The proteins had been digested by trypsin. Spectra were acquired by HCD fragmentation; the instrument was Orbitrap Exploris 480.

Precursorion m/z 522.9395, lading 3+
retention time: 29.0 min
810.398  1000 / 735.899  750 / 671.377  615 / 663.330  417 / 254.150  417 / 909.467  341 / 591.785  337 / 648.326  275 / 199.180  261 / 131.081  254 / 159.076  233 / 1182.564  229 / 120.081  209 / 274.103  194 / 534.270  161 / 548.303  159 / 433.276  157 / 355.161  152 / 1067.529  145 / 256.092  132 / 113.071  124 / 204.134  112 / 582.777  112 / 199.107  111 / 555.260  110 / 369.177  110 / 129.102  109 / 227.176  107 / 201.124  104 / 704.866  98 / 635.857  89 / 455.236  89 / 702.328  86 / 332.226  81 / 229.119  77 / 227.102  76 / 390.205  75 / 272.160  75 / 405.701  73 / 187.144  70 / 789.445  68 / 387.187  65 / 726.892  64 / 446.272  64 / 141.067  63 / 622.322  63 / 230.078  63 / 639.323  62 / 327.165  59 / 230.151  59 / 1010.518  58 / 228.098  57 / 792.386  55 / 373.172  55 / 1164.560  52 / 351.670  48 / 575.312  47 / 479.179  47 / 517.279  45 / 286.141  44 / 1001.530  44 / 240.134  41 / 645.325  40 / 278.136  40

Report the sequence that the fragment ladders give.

The precursor appears at m/z 522.9395 with charge 3+; its neutral mass is 1565.797 Da.

Take water plus a proton (19.018) as the start and read the y series from the C-terminus:
y2 204.134: +185.116 = a gap that could be G + K
y3 332.226: +128.092 = K
y4 433.276: +101.050 = T
y5 548.303: +115.027 = D
y6 663.330: +115.027 = D
y7 810.398: +147.068 = F
y8 909.467: +99.069 = V
y9 1010.518: +101.051 = T
y10 1067.529: +57.011 = G
y11 1182.564: +115.035 = D
Step from the final y ion to the whole peptide (MH+): 384.24 = residues not identified by this step

b ions: N-terminus first, starting mass one proton (1.007):
b2 159.076: +158.069 = a gap that could be A + S, or G + T
b3 272.160: +113.084 = L/I

Joining the ladders at b 272.160 and y 1182.564: 113.09 = L/I

These steps get as far as [158.069 Da]LLDGTVFDDTK[185.116 Da], leaving the gaps open. Any L could be I.

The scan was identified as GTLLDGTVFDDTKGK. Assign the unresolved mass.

The gap of 158.069 is GT, calculated 158.069.
The gap of 185.116 is GK, calculated 185.116.
Total: 1565.794 Da calculated, 1565.797 Da from the precursor.

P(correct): 99%
Ion assignments: F immonium (120.081), y1-H2O (129.102), a2 (131.081), b2-H2O (141.067), b2 (159.076), int(LL-CO) (199.180), int(TV) (201.124), y2 (204.134), int(LL) (227.176), int(LD) (229.119), int(TK) (230.151), b3-H2O (254.150), int(DGT-H2O) (256.092), b3 (272.160), int(DGT) (274.103), int(LDG) (286.141), y3 (332.226), int(DGTV) (373.172), int(LDGT) (387.187), y7++ (405.701), y4 (433.276), y8++ (455.236), int(FDDT) (479.179), y10++ (534.270), y5 (548.303), y11-H2O++ (582.777), y11++ (591.785), y12-H2O++ (639.323), y6-H2O (645.325), y12++ (648.326), y6 (663.330), y13++ (704.866), y7-H2O (792.386), y7 (810.398), y8 (909.467), y9 (1010.518), y10 (1067.529), y11-H2O (1164.560), y11 (1182.564)